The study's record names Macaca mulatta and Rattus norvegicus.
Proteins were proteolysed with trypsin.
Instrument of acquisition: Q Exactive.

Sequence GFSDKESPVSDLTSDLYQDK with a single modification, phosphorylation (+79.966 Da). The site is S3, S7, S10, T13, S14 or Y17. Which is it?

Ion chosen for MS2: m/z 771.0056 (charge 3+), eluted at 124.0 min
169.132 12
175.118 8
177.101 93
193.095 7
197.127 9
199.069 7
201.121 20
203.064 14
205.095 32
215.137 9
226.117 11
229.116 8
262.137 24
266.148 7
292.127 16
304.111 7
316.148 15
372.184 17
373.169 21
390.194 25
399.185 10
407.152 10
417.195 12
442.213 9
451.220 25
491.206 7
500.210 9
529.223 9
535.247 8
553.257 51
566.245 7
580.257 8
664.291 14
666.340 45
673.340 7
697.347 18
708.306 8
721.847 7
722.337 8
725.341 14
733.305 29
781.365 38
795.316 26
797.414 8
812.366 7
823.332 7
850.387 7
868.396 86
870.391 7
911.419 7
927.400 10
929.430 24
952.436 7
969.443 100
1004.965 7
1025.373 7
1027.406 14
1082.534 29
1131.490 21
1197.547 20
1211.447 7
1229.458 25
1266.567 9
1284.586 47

The peptide is GFSDKES(ph)PVSDLTSDLYQDK; the site is S7. The observation of b9 at 1027.406 and y11 at 1284.586 is consistent with S7 and inconsistent with S10. Fits S7, not S3: b3 at 292.127 and b6 at 664.291. Placement on S7 fits y8 at 969.443, y9 at 1082.534 and y11 at 1284.586; placement on T13 does not.

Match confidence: confident
Peak assignments:
* 262.137 = y2
* 390.194 = y3
* 553.257 = y4
* 666.340 = y5
* 781.365 = y6
* 868.396 = y7
* 969.443 = y8
* 1082.534 = y9
* 1197.547 = y10
* 1284.586 = y11
* 205.095 = b2
* 292.127 = b3
* 407.152 = b4
* 535.247 = b5
* 664.291 = b6
* 1027.406 = b9
* 1229.458 = b11
* 823.332 = b15++
* 372.184 = y3-H2O
* 373.169 = y3-NH3
* 850.387 = y7-H2O
* 1266.567 = y11-H2O
* 1004.965 = y18-H3PO4++
* 733.305 = b7-H3PO4
* 929.430 = b9-H3PO4
* 1131.490 = b11-H3PO4
* 1211.447 = b11-H2O
* 566.245 = b11-H3PO4++
* 177.101 = a2
* 169.132 = int(PV-CO)
* 197.127 = int(PV)
* 201.121 = int(DL-CO)
* 203.064 = int(SD)
* 215.137 = int(LT)
* 229.116 = int(DL)
* 304.111 = int(TSD)
* 316.148 = int(SDL)
* 399.185 = int(PVSD)
* 417.195 = int(SDLT)